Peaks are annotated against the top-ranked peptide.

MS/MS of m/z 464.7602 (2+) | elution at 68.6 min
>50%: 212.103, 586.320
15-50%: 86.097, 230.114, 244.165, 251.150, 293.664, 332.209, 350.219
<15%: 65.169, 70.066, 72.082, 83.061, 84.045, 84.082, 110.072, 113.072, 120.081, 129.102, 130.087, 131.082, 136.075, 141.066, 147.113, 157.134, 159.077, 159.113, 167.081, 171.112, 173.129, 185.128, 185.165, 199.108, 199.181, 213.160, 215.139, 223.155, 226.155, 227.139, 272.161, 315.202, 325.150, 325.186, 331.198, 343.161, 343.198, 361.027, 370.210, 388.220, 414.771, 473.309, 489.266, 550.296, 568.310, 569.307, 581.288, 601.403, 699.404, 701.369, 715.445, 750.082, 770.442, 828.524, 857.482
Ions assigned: imm. P 70.07, imm. K-NH3 84.08, imm. L/I 86.10, y1-H2O 129.10, y1-NH3 130.09, a2 131.08, b2-H2O 141.07, y1 147.11, int. AL-CO 157.13, b2 159.08, int. PT-CO 171.11, int. AL 185.13, int. PT 199.11, b3-H2O 212.10, y2-H2O 226.16, y2-NH3 227.14, b3 230.11, y2 244.17, int. SAL 272.16, y6++ 293.66, a4 315.20, b4-H2O 325.19, y3 331.20, int. PTGS 343.16, b4 343.20, y4-H2O 370.21, y4 388.22, y5 489.27, y6-H2O 568.31, y6 586.32, y7 699.40, y8 770.44
Best hit: ASALPTGSPK (firm)
Mods: none
Monoisotopic mass: 927.5025 Da
Precursor error: +3.6 ppm
Matched intensity: 70%
Backbone bonds with an ion: 8 of 9
Protein: Fas-binding factor 1 (FBF1, Q8TES7)
Protein positions: 504-513
Protein's organism: Homo sapiens
Order not fixed by the main ion series: A1-S2

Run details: The biological material was derived from Homo sapiens. Conditions of this sample: material: glioblastoma cell line cells. Fragmentation mode: HCD.